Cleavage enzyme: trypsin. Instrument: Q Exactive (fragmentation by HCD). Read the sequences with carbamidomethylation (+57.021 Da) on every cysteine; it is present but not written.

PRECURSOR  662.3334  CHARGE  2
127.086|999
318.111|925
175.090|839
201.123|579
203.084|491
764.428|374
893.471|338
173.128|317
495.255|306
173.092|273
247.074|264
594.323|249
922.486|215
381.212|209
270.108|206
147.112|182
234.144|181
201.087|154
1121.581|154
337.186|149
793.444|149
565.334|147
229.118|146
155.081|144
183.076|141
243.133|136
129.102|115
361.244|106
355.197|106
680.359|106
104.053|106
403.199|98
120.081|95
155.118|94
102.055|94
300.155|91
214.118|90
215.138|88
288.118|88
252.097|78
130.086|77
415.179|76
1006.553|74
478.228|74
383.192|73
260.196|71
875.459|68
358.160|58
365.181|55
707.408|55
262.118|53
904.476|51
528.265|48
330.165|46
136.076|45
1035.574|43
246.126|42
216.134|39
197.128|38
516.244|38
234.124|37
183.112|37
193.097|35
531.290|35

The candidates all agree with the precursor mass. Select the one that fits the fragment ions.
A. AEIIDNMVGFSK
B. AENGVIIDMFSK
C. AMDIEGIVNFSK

C - AMDIEGIVNFSK.

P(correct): 0.99
Ions assigned: 102.055 [imm(E)], 104.053 [imm(M)], 120.081 [imm(F)], 129.102 [y1-H2O], 130.086 [y1-NH3], 147.112 [y1], 175.090 [a2], 201.123 [internal-DI-CO], 203.084 [b2], 214.118 [internal-VN], 215.138 [internal-IE-CO], 216.134 [y2-H2O], 229.118 [internal-DI], 234.124 [internal-NF-CO], 234.144 [y2], 243.133 [internal-IE], 247.074 [internal-MD], 262.118 [internal-NF], 300.155 [internal-IEG], 318.111 [b3], 358.160 [internal-DIE], 381.212 [y3], 415.179 [internal-DIEG], 478.228 [y4-NH3], 495.255 [y4], 594.323 [y5], 707.408 [y6], 764.428 [y7], 875.459 [y8-H2O], 893.471 [y8], 1006.553 [y9], 1121.581 [y10]
Probable second peptide in the scan: EASIELDGFTLK/2 at m/z 661.85, with 201.087 [b2], 260.196 [y2], 288.118 [b3], 361.244 [y3], 565.334 [y5], 680.359 [y6], 793.444 [y7], 922.486 [y8], 1035.574 [y9]